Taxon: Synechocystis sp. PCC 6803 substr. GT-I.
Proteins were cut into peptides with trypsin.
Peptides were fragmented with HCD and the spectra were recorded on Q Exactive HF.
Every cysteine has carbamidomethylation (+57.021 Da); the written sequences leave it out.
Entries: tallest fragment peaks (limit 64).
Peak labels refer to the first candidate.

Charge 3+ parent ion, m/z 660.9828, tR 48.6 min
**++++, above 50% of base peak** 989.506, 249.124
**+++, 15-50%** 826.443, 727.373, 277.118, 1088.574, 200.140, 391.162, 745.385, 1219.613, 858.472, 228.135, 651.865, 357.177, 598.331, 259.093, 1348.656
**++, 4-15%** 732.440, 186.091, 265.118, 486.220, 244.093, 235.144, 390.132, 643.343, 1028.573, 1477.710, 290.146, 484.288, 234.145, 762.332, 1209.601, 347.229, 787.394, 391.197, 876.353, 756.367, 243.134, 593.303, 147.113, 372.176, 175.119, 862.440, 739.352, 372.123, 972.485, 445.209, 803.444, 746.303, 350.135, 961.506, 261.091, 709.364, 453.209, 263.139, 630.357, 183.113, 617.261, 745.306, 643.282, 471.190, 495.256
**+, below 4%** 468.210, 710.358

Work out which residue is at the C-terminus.
Lysine, symbol K.

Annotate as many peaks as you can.
y(1) 147.11, int(NL-CO) 200.14, int(NL) 228.14, y(2) 234.15, int(VY-CO) 235.14, int(LE) 243.13, int(EN) 244.09, a(2) 249.12, int(EE) 259.09, int(EM) 261.09, int(VY) 263.14, b(2) 277.12, y(3) 347.23, int(ENL) 357.18, int(EEM-H2O) 372.12, int(LEE) 372.18, int(EEM) 390.13, b(3) 391.16, y(4) 484.29, int(ENLE) 486.22, y(8)^2 495.26, y(5) 598.33, y(6)-H2O 709.36, y(6) 727.37, y(12)^2 739.35, b(6)-NH3 745.31, b(6) 762.33, y(7) 826.44, b(7)-NH3 876.35, y(8)-NH3 972.49, y(8) 989.51, y(9) 1088.57, y(10) 1219.61, y(11) 1348.66, y(12) 1477.71

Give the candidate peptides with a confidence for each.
{"FENLEEMVYVENHLSK": "firm, 99%"}

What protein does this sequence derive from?
Phosphoribulokinase (prk, P37101), residues 263 to 278.